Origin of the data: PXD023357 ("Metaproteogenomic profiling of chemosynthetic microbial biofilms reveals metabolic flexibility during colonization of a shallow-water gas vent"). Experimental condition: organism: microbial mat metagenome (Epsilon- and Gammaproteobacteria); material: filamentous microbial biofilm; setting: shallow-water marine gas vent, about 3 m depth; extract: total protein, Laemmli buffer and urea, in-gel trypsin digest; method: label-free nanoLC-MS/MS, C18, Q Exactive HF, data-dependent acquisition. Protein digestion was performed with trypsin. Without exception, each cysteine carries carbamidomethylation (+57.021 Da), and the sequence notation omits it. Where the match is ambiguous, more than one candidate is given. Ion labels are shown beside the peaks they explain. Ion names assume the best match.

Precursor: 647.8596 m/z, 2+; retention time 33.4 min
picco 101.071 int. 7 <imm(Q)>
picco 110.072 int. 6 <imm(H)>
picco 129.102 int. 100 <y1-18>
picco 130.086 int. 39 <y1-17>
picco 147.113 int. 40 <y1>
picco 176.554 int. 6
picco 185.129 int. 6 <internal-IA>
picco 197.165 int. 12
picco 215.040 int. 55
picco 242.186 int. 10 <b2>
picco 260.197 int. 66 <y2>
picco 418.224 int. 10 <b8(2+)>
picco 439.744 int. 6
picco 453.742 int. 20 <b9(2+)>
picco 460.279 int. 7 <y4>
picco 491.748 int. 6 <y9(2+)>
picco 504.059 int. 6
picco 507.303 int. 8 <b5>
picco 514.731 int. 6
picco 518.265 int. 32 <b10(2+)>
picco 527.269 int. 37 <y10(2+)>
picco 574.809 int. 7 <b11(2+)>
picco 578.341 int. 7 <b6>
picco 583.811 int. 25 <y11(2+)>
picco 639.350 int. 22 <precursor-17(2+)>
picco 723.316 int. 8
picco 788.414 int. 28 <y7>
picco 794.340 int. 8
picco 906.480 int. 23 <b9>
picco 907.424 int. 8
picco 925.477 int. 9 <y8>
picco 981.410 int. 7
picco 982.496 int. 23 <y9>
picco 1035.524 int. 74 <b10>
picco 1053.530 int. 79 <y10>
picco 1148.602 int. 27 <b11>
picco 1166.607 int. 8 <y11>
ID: KIAGHAQEAEIK (prob. 0.99)
Modified residues: none; Elemental formula: C56H95N17O18; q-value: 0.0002; Order not shown by the fragments: Q7-E8